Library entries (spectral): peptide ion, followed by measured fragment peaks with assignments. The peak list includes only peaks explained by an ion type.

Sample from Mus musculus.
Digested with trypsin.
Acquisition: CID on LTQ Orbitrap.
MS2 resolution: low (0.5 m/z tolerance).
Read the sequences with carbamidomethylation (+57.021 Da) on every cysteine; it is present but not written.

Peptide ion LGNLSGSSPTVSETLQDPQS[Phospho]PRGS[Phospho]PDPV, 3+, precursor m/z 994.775
398.31	85	b4+
706.25	377	y12++
770.33	156	y13++
826.85	109	y14++
886.35	147	y8-H2O+ or a10+
904.26	103	y8+
936.37	84	y17-H3PO4++
956.30	290	b19++
961.85	999	prec-H3PO4+++
1013.28	126	b11+
1071.60	468	y9+
1100.38	70	b12+
1133.87	268	y20++
1166.48	134	b22++
1296.54	88	y11+
1375.61	256	b26-H2O++
1384.62	496	b26++
1411.44	187	y12+
Confidence: 0.99

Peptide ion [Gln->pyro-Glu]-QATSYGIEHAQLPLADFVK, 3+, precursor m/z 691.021
353.15	85	b4-H2O+ or b7++
395.20	393	y7++
516.01	174	y9++
534.02	113	b5+
585.32	221	b11++
591.13	176	b6+
619.76	168	y11++
632.82	69	b12-H2O++
641.67	790	b12++
675.39	249	y12-H2O++ or y6-NH3+
741.03	70	y13++
769.37	999	y14++
782.40	76	b15++
789.48	663	y7+
833.42	94	b8+
839.97	70	b16++
850.98	439	y15++
902.58	68	y8+
962.88	86	b18++
1101.70	70	y10+
1169.44	115	b11+
1282.57	176	b12+
Confidence: 0.99

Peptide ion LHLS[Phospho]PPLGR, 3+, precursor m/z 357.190
232.15	43	y2+
265.71	25	b5-H3PO4++
314.20	37	b6-H3PO4++
324.56	999	prec-H3PO4+++
345.15	43	y3+
370.89	34	b7-H3PO4++
419.66	29	b7++
442.24	29	y4+
443.14	11	y4+ M+1
530.18	12	b5-H3PO4+
531.19	14	b4+
Confidence: 0.99